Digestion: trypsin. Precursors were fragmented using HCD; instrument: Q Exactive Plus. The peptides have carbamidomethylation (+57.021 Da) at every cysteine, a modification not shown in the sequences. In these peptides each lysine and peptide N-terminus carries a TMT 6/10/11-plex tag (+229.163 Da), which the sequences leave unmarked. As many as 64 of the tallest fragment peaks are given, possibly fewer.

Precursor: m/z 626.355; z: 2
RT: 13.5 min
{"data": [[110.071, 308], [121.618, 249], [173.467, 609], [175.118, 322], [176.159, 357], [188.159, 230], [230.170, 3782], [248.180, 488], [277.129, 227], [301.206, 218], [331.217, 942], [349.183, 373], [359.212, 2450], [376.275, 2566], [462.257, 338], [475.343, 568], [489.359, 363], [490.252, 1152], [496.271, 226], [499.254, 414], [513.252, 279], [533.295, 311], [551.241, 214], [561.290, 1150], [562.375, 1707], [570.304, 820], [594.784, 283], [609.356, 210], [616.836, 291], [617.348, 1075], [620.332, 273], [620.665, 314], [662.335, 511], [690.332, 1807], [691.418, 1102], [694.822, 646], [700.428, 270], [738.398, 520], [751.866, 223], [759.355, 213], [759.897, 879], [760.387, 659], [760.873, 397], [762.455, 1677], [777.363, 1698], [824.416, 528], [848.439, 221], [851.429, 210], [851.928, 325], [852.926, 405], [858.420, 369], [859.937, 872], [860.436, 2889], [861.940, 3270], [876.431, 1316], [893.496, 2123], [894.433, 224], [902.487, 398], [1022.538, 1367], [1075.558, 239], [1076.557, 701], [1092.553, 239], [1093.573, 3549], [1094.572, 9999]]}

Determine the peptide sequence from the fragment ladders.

Precursor m/z 626.355 at 2+ works out to 1250.695 Da neutral mass.

y ladder, read from the C-terminal end, beginning with water plus a proton (19.018):
y1 376.275: +357.257 = K(+229.16)
y2 475.343: +99.068 = V
y3 562.375: +87.032 = S
y4 691.418: +129.043 = E
y5 762.455: +71.037 = A
y6 893.496: +131.041 = M
Spacing between the final y ion and MH+: 358.21 = E with the terminal +229.16

Take a proton (1.007) as the start and read the b series from the N-terminus:
b1 359.212: +358.205 = E with the terminal +229.16
b2 490.252: +131.040 = M
b3 561.290: +71.038 = A
b4 690.332: +129.042 = E
b5 777.363: +87.031 = S
b6 876.431: +99.068 = V
Delta mass, final b ion to full peptide (MH+ minus water): 357.26 = K(+229.16)

The sequence assigned to this spectrum is EMAESVK, and its computed mass is 1250.695 Da.

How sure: very high
Ion assignments: tag ion at 230.170, a1 at 331.217, b1 at 359.212, y1 at 376.275, a2 at 462.257, y2 at 475.343, b2 at 490.252, a3 at 533.295, b3 at 561.290, y3 at 562.375, p-H2O 2+ at 617.348, a4 at 662.335, b4 at 690.332, y4 at 691.418, b5-H2O at 759.355, y5 at 762.455, b5 at 777.363, a6 at 848.439, b6-H2O at 858.420, b6 at 876.431, y6 at 893.496